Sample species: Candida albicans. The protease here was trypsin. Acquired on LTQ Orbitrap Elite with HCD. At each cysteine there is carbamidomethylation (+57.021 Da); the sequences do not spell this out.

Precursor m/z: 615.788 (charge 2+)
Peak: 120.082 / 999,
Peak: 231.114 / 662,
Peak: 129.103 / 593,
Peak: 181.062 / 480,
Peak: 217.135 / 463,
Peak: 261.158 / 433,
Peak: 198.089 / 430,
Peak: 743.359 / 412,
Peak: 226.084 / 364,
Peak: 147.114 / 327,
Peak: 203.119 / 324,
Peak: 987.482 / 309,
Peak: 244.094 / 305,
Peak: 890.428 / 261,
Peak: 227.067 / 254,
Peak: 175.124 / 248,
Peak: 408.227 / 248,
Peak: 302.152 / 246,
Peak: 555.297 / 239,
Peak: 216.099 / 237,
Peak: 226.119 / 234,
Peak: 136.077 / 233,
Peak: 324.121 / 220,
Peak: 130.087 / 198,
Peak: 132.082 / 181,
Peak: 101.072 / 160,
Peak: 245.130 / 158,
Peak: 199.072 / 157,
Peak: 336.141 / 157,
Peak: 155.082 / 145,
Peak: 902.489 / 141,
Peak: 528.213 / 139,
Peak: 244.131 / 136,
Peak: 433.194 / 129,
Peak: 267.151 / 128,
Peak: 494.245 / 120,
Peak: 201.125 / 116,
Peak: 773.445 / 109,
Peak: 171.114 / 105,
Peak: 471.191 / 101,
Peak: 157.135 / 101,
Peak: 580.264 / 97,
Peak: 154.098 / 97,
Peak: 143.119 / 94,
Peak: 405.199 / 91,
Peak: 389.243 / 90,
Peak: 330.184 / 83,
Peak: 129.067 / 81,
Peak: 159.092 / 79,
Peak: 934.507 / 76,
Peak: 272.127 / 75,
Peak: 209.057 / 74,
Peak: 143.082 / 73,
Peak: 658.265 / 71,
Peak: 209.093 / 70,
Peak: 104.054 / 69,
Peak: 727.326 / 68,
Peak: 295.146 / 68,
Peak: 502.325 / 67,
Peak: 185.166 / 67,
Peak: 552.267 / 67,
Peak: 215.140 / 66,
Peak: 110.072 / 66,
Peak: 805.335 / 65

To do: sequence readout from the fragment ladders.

The precursor ion at m/z 615.788 carries charge 2+, so its neutral mass is 1229.561 Da.

Here is the y series, read from the C-terminus and starting from water plus a proton (19.018):
y1 147.114: +128.096 = K
y2 261.158: +114.044 = N
y3 408.227: +147.069 = F
y4 555.297: +147.070 = F
y6 743.359: +188.062 = possibly G + M, or S + T
y7 890.428: +147.069 = F
y8 987.482: +97.054 = P
From the end of the y ladder to the whole peptide (MH+): 243.09 = possibly D + Q, or E + N, or G + W

Result: [gap 243.09]PF[gap 188.062]FFNK, incomplete where a mass is shown.

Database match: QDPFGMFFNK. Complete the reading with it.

243.09: QD, 243.086 by calculation
188.062: GM, 188.062 by calculation
Whole peptide: calculated 1229.554 Da, measured 1229.561.

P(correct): 99%
Annotated peaks:
  101.072 a1
  104.054 imm(M)
  120.082 imm(F)
  129.103 y1-H2O
  130.087 y1-NH3
  147.114 y1
  216.099 a2
  217.135 internal PF-CO
  226.084 b2-H2O
  227.067 b2-NH3
  244.094 b2
  244.131 y2-NH3
  245.130 internal PF
  261.158 y2
  267.151 internal FF-CO
  295.146 internal FF
  302.152 internal PFG
  324.121 b3-NH3
  336.141 internal FGM
  408.227 y3
  433.194 internal PFGM
  471.191 b4-NH3
  494.245 y8++
  528.213 b5-NH3
  555.297 y4
  580.264 internal PFGMF
  658.265 b6-H2O
  743.359 y6
  805.335 b7-H2O
  890.428 y7
  987.482 y8